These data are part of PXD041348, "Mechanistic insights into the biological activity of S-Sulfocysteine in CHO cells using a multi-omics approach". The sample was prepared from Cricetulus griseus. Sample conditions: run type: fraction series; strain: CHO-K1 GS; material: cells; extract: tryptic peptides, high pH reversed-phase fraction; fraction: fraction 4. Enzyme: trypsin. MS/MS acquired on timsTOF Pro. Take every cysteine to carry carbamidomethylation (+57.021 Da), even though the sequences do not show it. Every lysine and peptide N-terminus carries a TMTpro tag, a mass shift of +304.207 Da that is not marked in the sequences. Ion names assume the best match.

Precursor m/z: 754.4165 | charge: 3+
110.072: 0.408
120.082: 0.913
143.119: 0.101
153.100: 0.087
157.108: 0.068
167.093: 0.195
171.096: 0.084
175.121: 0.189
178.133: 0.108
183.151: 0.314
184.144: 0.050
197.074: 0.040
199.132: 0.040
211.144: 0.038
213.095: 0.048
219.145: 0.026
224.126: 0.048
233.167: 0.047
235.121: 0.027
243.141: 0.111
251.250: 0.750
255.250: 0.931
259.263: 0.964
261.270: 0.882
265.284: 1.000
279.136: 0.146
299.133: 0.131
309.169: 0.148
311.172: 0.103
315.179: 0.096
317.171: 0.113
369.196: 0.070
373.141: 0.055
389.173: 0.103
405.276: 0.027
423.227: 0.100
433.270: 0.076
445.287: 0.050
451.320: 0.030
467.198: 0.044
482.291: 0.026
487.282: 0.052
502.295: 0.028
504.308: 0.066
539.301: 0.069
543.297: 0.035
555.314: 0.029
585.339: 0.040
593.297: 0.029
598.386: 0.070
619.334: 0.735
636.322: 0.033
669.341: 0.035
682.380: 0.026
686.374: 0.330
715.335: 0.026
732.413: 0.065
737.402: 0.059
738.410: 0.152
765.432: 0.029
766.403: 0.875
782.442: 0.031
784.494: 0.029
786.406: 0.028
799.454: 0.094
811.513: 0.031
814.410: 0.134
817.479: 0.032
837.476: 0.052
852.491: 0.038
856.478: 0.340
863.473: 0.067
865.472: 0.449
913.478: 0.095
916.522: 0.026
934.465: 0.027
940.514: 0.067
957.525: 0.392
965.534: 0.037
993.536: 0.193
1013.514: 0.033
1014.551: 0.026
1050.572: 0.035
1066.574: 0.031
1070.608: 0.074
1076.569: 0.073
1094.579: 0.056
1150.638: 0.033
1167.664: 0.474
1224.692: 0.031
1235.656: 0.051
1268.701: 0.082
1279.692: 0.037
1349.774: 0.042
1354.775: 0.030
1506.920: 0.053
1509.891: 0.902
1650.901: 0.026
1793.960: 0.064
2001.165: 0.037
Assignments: immonium H = 110.072 | immonium F = 120.082 | y1-18 = 157.108 | y1 = 175.121 | a1 = 405.276 | b1 = 433.270 | y4 = 482.291 | b2-17 = 487.282 | b2 = 504.308 | y5 = 539.301 | b3 = 619.334 | y6-17 = 669.341 | y6 = 686.374 | a4 = 738.410 | b4 = 766.403 | y7-17 = 782.442 | y7 = 799.454 | a5 = 837.476 | y8 = 856.478 | b5 = 865.472 | y9-17 = 940.514 | y9 = 957.525 | a6 = 965.534 | b6 = 993.536 | y10 = 1070.608 | b7-18 = 1076.569 | b7 = 1094.579 | y11-17 = 1150.638 | y11 = 1167.664 | y12 = 1268.701
Assignment: QADFVQTPITGIFGGHIR (confidence 99%)
Mods: only the fixed ones
Share of listed intensity explained: 41%
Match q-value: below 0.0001
Measured neutral mass: 2260.228 Da